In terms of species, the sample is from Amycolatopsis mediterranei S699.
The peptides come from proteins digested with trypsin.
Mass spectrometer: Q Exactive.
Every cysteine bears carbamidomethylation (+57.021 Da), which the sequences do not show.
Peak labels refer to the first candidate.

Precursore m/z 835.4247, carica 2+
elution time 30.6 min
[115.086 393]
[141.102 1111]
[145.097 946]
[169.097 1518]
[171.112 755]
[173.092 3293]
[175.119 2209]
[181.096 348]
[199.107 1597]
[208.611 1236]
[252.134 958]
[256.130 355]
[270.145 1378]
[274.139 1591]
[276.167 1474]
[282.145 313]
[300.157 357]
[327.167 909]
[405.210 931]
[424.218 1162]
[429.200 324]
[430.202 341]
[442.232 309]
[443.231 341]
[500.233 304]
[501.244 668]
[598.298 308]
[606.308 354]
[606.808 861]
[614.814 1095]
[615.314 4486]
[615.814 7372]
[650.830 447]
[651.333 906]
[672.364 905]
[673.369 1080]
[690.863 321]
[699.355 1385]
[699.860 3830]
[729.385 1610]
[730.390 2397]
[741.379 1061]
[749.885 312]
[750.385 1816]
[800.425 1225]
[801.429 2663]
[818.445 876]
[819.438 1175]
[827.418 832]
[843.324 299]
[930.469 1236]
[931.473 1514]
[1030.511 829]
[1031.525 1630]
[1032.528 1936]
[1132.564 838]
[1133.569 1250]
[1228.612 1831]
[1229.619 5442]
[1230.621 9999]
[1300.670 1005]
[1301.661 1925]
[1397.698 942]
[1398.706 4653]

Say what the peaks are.
a2 145.10 | b2 173.09 | y1 175.12 | int(ATP-H2O) 252.13 | b3-H2O 256.13 | int(ATP) 270.15 | b3 274.14 | y2 276.17 | int(PTT-H2O) 282.15 | int(PTT) 300.16 | y3 405.21 | b5-H2O 424.22 | int(PTTE) 429.20 | b5 442.23 | int(PTTEA) 500.23 | y12-NH3++ 606.31 | y12++ 614.81 | y6 672.36 | y7 729.39 | b8 741.38 | y8 800.43 | y10 1030.51 | y12 1228.61

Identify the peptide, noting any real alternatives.
1) TATPAPTTEAGPAVETR: 99%

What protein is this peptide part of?
Glycosyl transferase (RAM_01175, A0A9R0U5N7), residues 5 to 21.

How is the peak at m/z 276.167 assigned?
m/z 276.167 is assigned as y2, that is, the last 2 residues (TR), charge 1+.